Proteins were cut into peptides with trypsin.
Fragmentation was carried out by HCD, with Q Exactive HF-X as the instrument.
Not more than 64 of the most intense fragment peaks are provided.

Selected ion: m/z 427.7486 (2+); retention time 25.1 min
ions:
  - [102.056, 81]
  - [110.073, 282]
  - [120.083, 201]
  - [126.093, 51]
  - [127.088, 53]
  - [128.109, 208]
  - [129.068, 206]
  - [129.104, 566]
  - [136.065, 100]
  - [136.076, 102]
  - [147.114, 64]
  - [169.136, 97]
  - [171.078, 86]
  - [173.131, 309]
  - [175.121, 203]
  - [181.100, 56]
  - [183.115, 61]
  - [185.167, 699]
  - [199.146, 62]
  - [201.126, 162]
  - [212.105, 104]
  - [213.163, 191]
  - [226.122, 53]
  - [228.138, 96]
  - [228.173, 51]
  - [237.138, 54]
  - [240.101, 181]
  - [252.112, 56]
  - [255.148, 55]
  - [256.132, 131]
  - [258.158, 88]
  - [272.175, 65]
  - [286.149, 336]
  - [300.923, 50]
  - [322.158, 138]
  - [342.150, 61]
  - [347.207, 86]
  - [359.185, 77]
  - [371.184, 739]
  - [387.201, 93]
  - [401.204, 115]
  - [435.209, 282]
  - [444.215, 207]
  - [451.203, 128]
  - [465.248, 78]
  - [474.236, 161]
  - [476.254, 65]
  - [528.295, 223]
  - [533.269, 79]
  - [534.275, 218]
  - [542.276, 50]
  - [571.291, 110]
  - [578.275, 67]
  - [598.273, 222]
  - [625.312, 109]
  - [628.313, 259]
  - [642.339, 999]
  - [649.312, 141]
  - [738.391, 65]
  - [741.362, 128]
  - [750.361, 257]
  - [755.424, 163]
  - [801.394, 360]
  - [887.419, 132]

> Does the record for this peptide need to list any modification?
No reportable modification.

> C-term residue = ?
It is arginine (R).

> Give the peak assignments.
175.121  y1 +R
272.175  y2 +P
528.295  y5 +GQA
642.339  y6 +N
755.424  y7 +L
213.163  b2 +VL
255.148  y2-NH3
625.312  y6-NH3
738.391  y7-NH3
185.167  a2

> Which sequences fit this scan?
VLNGQAPR
Assignment confidence: fairly confident

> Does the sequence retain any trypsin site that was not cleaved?
Count: 0.